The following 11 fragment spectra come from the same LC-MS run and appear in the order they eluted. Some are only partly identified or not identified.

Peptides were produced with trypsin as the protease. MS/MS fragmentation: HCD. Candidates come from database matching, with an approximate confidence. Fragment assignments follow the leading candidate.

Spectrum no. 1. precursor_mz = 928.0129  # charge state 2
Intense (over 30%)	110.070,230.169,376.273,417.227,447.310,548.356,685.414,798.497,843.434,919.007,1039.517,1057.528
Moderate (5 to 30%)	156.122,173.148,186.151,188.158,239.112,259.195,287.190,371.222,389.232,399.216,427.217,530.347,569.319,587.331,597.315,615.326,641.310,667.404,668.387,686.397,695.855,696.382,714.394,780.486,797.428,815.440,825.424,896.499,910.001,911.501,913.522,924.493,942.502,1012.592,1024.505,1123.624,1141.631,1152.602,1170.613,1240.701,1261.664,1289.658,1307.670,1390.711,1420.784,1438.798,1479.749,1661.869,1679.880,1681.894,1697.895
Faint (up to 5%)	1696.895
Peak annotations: nothing assigned
What it could be: not identified

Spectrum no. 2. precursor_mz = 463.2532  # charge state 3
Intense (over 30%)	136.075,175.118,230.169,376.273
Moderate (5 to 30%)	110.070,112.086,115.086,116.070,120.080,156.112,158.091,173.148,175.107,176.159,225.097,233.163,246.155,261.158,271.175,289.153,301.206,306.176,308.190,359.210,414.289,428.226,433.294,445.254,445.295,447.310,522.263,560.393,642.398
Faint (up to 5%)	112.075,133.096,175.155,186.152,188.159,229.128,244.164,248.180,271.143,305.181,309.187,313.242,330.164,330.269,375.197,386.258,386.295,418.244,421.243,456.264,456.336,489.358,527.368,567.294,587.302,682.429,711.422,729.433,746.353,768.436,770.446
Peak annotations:
110.070 → imm(H)
112.086 → imm(R-NH3)
120.080 → imm(F)
158.091 → y1-NH3
175.118 → y1
229.128 → y2-NH3
230.169 → whole tag
246.155 → y2
301.206 → b1
330.164 → y5(2+)
375.197 → y3
386.295 → a2
414.289 → b2
522.263 → y4
527.368 → b3
642.398 → b4
711.422 → b5-H2O
729.433 → b5
746.353 → y6
What it could be:
  [TMT6plex]-ALIDSHFEAR, 0.99
Chemical formula: C59[13C]4H99N16[15N]O18; Peptide ends: one end was not made by the enzyme; Residues the ladder does not order: none

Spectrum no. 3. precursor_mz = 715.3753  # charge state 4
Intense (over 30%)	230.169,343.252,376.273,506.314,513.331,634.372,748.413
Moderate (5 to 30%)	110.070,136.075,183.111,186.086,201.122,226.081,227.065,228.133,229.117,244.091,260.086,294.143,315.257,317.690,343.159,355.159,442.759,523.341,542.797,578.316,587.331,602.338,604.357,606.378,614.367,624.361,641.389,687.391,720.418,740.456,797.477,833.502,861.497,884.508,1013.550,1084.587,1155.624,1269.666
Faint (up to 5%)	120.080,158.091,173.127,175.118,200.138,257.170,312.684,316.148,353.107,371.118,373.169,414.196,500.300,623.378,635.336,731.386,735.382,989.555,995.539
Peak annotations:
110.070 → imm(H)
136.075 → imm(Y)
158.091 → internal NA-CO
173.127 → internal SL-CO
183.111 → internal SL-H2O
186.086 → internal NA
200.138 → internal NI-CO
201.122 → internal SL
228.133 → internal NI
229.117 → internal LD
230.169 → whole tag
244.091 → internal QD
257.170 → y2(2+)
260.086 → internal DGS
312.684 → y3-NH3(2+)
315.257 → a1
316.148 → internal SLD
343.159 → internal DLN
343.252 → b1
373.169 → internal DGSL
376.273 → y1
414.196 → internal IQDG
442.759 → y6(2+)
506.314 → b2
513.331 → y2
542.797 → y8(2+)
578.316 → y9(2+)
606.378 → a3
623.378 → y3-H2O
624.361 → y3-NH3
634.372 → b3
635.336 → y10(2+)
641.389 → y3
720.418 → a4
731.386 → b4-NH3
740.456 → y4
748.413 → b4
797.477 → y5
833.502 → a5
861.497 → b5
884.508 → y6
989.555 → b6
995.539 → y7-H2O
1013.550 → y7
1084.587 → y8
1155.624 → y9
1269.666 → y10
What it could be:
  [TMT6plex]-IYQNIQDGSLDLNAAESGVQHK[TMT6plex], 0.99
Chemical formula: C118[13C]8H202N32[15N]2O41; Residues the ladder does not order: D7-L12

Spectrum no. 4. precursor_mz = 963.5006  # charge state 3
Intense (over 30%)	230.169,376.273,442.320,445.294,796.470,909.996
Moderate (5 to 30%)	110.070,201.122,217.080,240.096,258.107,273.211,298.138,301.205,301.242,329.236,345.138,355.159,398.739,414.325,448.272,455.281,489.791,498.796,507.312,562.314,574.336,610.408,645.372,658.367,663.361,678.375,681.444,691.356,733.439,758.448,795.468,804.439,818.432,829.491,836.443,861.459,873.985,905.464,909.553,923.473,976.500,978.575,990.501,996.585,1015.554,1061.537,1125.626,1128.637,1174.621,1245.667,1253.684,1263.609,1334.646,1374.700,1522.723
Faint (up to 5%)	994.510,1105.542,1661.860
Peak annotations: nothing assigned
What it could be: unknown

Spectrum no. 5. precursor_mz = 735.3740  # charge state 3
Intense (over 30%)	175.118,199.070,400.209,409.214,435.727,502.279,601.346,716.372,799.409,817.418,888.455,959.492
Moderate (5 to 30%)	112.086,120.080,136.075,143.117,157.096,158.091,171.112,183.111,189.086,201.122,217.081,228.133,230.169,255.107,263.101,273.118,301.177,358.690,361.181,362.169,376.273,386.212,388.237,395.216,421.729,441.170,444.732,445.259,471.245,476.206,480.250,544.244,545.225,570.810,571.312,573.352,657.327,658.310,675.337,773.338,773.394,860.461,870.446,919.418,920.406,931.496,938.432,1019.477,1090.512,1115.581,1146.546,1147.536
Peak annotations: nothing assigned
What it could be: no confident match

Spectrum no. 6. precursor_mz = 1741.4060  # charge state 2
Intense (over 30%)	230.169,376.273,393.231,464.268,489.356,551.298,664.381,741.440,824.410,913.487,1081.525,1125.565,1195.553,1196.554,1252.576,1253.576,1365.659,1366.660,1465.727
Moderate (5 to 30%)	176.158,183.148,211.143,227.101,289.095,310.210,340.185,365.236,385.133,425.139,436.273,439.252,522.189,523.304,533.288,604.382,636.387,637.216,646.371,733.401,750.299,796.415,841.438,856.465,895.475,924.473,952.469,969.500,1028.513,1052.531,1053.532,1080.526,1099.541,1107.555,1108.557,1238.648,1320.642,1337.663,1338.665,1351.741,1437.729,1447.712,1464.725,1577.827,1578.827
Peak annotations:
183.148 → internal PI-CO
211.143 → internal PI
227.101 → internal EP
230.169 → whole tag
289.095 → internal C[Carbamidomethyl]Q
310.210 → internal IVP
340.185 → internal PEI
365.236 → a1
376.273 → y1
385.133 → internal PDGD
393.231 → b1
425.139 → internal DGDH
436.273 → a2
439.252 → internal PIVE
464.268 → b2
489.356 → y2
522.189 → internal PDGDH
523.304 → a3
533.288 → b3-H2O
551.298 → b3
604.382 → y3
636.387 → a4
637.216 → internal PDGDHD
646.371 → b4-H2O
664.381 → b4
741.440 → y4
796.415 → a5
824.410 → b5
856.465 → y5
895.475 → y6-H2O
913.487 → y6
924.473 → a6
952.469 → b6
1028.513 → y7
1052.531 → a7
1053.532 → a7 M+1
1080.526 → b7
1081.525 → b7 M+1
1107.555 → y8-H2O
1108.557 → y8-H2O M+1
1125.565 → y8
1195.553 → b8
1196.554 → b8 M+1
1238.648 → y9
1252.576 → b9
1253.576 → b9 M+1
1337.663 → a10
1338.665 → a10 M+1
1351.741 → y10
1365.659 → b10
1366.660 → b10 M+1
1464.725 → b11
1465.727 → b11 M+1
1577.827 → y12
1578.827 → y12 M+1
What it could be:
  [TMT6plex]-YASIC[Carbamidomethyl]QQN[Deamidated]GIVPIVEPEILPDGDHDLK[TMT6plex] as its M+2 isotope, 0.90
Chemical formula: C149[13C]8H249N35[15N]2O49S; Residues the ladder does not order: P12-E15, P16-E17

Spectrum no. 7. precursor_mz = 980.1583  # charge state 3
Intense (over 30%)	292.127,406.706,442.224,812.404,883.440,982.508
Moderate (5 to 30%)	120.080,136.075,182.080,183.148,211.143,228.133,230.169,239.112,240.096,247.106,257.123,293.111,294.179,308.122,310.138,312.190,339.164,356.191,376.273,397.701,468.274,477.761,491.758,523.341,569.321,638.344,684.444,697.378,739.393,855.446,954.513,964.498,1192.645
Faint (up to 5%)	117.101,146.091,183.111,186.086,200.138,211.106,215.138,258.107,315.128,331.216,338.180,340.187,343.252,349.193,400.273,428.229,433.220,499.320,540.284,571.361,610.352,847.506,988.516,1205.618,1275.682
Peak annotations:
120.080 → imm(F)
136.075 → imm(Y)
182.080 → y1
183.148 → internal PL-CO
186.086 → internal GQ
200.138 → internal VQ-CO
211.143 → internal PL
215.138 → internal LT
228.133 → internal VQ
230.169 → whole tag
239.112 → internal HT
240.096 → internal QE-H2O
257.123 → internal QQ
258.107 → internal QE
292.127 → y2-H2O
293.111 → y2-NH3
294.179 → internal PLT-H2O
308.122 → internal SGY
310.138 → y2
312.190 → internal PLT
315.128 → internal QDA
331.216 → b1
340.187 → b4-H2O(2+)
349.193 → b4(2+)
356.191 → internal VQQ
397.701 → b5-H2O(2+)
406.706 → b5(2+)
433.220 → b6-H2O(2+)
442.224 → b6(2+)
468.274 → b2
491.758 → b7(2+)
540.284 → b8(2+)
569.321 → b3
610.352 → internal PLTLGQ
638.344 → b10-H2O(2+)
697.378 → b4
812.404 → b5
855.446 → a6
883.440 → b6
954.513 → a7
964.498 → b7-H2O
982.508 → b7
1192.645 → b9
1275.682 → b10-H2O
What it could be:
  [TMT6plex]-THTQDAVPLTLGQEFSGYVQQVQY, 0.90
Chemical formula: C129[13C]4H201N32[15N]O42; Peptide ends: one end was not made by the enzyme; Residues the ladder does not order: T10-V22

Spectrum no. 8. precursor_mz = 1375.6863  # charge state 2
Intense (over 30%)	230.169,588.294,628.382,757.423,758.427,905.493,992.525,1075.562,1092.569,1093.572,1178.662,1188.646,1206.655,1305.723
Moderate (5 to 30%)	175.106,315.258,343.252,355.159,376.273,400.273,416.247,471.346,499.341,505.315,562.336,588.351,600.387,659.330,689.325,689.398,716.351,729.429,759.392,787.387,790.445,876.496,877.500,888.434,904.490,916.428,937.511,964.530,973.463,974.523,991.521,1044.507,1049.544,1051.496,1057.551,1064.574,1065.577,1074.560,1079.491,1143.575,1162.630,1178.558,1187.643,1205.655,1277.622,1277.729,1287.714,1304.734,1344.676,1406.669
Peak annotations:
230.169 → whole tag
376.273 → y1
416.247 → b1
505.315 → y2
588.294 → b3
659.330 → b4
716.351 → b5
759.392 → a6
787.387 → b6
888.434 → a7
916.428 → b7
1051.496 → a8
1079.491 → b8
1178.558 → b9
1277.622 → b10
1406.669 → b11
What it could be:
  [TMT6plex]-WGDAGAEYVVESTGIFTTMEK[TMT6plex] as its M+1 isotope, 0.90
Chemical formula: C118[13C]8H191N25[15N]2O39S; Residues the ladder does not order: G2-D3, S12-M19

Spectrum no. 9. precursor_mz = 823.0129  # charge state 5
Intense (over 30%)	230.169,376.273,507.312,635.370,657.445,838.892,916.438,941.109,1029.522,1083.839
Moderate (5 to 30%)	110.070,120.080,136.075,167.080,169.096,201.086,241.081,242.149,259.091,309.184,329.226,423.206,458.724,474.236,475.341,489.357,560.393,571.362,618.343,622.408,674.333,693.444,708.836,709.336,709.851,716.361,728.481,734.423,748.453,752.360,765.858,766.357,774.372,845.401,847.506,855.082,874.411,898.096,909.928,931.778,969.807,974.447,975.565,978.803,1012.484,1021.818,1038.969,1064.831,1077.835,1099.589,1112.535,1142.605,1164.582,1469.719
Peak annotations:
201.086 → internal EA
230.169 → whole tag
241.081 → internal EE-H2O
242.149 → internal LQ
259.091 → internal EE
376.273 → y1
474.236 → b2
507.312 → y2
618.343 → y3-NH3
635.370 → y3
674.333 → b7(2+)
709.851 → b8(2+)
748.453 → y4
765.858 → b9-NH3(2+)
766.357 → b9-NH3(2+) M+1
774.372 → b9(2+)
838.892 → b10(2+)
855.082 → b16(3+)
874.411 → b11(2+)
898.096 → b17(3+)
909.928 → b12(2+)
941.109 → b18(3+)
974.447 → b13(2+)
978.803 → b19(3+)
1021.818 → b20(3+)
1038.969 → b14(2+)
1064.831 → b21(3+)
1083.839 → b22(3+)
What it could be:
  [TMT6plex]-EDEEK[TMT6plex]EEAEEAAEEEK[TMT6plex]EELEEGLLQMK[TMT6plex] as its M+1 isotope, 0.99
Chemical formula: C163[13C]16H289N35[15N]4O67S; Residues the ladder does not order: E1-D2, E3-E7, E15-K16

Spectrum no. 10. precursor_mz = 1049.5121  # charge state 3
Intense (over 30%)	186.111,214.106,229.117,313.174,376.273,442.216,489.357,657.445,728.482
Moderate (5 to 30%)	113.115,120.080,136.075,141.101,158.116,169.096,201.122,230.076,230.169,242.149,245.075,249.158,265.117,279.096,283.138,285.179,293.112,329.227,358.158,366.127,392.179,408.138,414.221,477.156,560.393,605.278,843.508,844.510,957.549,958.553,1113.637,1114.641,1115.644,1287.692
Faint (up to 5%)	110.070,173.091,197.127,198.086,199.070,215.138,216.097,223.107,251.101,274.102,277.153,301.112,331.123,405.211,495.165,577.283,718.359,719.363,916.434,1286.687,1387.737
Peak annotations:
136.075 → imm(Y)
230.169 → whole tag
329.227 → y4(2+)
376.273 → y1
560.393 → y3
605.278 → b3-NH3
657.445 → y4
728.482 → y5
1115.644 → y8
What it could be:
  [TMT6plex]-DYNPGSM[Oxidation]TVVSNASC[Carbamidomethyl]TTNC[Carbamidomethyl]LAPLAK[TMT6plex] as its M+1 isotope, 0.55
  [TMT6plex]-DYNP[Oxidation]GSMTVVSNASC[Carbamidomethyl]TTNC[Carbamidomethyl]LAPLAK[TMT6plex] as its M+1 isotope, 0.15
  something else, 0.30
The site of the modification is ambiguous.

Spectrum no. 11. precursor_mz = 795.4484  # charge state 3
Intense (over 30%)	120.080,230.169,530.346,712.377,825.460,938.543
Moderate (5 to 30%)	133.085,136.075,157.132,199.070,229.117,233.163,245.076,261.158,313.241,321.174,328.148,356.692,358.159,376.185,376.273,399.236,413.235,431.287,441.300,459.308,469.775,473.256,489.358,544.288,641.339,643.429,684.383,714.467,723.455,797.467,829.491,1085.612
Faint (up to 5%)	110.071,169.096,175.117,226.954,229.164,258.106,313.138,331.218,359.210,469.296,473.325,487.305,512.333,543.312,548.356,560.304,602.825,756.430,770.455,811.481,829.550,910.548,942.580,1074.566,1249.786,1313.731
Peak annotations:
120.080 → imm(F)
169.096 → internal AP
229.117 → internal ID
230.169 → whole tag
233.163 → internal IF-CO
245.076 → internal DE
261.158 → internal IF
331.218 → a1
358.159 → internal IDE
359.210 → b1
376.185 → internal FID
376.273 → y1
413.235 → internal IDAI
441.300 → y2-H2O
459.308 → y2
473.256 → b2
512.333 → y3-H2O
530.346 → y3
544.288 → b3
641.339 → b4
643.429 → y4
684.383 → a5
712.377 → b5
714.467 → y5
797.467 → a6
811.481 → y6-H2O
825.460 → b6
829.491 → y6
910.548 → a7
938.543 → b7
942.580 → y7
1085.612 → b8
1313.731 → b10
What it could be:
  [TMT6plex]-ENAPAIIFIDEIDAIAT[Dehydrated]K[TMT6plex], 0.90
Chemical formula: C104[13C]8H180N22[15N]2O32; Residues the ladder does not order: I9-D10